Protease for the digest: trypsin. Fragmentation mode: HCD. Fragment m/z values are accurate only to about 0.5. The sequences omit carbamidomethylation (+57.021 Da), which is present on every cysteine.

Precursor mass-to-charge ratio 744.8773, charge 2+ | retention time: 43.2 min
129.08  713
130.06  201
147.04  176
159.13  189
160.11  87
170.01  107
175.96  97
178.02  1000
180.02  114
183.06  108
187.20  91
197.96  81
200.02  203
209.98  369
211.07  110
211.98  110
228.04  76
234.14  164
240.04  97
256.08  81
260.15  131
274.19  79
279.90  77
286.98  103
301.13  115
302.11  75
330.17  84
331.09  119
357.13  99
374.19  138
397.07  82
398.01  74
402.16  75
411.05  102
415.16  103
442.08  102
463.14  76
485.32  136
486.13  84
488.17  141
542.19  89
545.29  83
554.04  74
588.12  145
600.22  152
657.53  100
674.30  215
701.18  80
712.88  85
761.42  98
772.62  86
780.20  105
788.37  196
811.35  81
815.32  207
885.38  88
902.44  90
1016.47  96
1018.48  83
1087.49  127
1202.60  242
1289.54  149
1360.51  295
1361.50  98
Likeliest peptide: KASDADLNWNNLK
Estimated confidence: 99%
PTMs: none
Molecular formula: C64H101N19O22
Precursor mass error: +2.1 ppm
Backbone bonds with an ion: 12 of 12
Observed mass: 1487.740 Da
Cleavage: one end was not made by the enzyme
Order taken from the database: none
Identified fragments: 147.04: y1 | 260.15: y2 | 374.19: y3 | 488.17: y4 | 674.30: y5 | 788.37: y6 | 1016.47: y8 | 1087.49: y9 | 1202.60: y10 | 1289.54: y11 | 1360.51: y12 | 200.02: b2 | 286.98: b3 | 402.16: b4 | 588.12: b6 | 701.18: b7 | 815.32: b8 | 129.08: y1-H2O | 357.13: y3-NH3 | 183.06: b2-NH3 | 159.13: imm W | 1361.50: y12 13C